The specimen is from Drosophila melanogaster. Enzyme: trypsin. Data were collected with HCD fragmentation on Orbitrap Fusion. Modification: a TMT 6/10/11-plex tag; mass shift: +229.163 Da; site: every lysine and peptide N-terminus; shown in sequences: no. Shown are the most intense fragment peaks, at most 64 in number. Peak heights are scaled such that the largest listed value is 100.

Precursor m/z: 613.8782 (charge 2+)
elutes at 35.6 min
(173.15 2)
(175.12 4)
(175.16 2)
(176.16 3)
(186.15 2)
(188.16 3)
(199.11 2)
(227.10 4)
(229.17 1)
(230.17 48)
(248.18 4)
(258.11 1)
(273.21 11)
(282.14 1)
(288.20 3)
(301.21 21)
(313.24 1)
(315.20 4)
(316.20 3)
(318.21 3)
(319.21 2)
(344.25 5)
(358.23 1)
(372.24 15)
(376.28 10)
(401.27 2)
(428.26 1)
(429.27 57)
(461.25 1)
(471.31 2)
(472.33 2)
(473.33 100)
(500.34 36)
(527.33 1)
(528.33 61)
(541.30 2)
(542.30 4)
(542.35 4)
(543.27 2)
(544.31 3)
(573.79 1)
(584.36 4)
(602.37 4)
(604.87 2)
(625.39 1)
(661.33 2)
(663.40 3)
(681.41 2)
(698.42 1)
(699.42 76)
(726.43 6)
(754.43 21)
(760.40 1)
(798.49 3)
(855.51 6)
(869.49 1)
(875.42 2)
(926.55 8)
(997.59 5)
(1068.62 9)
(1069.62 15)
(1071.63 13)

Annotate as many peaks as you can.
376.28	y1 +K
473.33	y2 +P
602.37	y3 +E
699.42	y4 +P
798.49	y5 +V
855.51	y6 +G
428.26	y6++
926.55	y7 +A
301.21	b1 +A
372.24	b2 +A
429.27	b3 +G
528.33	b4 +V
625.39	b5 +P
754.43	b6 +E
584.36	y3-H2O
681.41	y4-H2O
273.21	a1
344.25	a2
401.27	a3
500.34	a4
726.43	a6
604.87	precursor-H2O++
199.11	int PE-CO
227.10	int PE
230.17	cleaved tag

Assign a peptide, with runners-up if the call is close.
1. AAGVPEPK (prob. 99%)

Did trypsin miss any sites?
None present.

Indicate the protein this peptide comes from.
Neuroglian (Nrg, P20241), residues 362 to 369 (other genes whose proteins hold it: 1).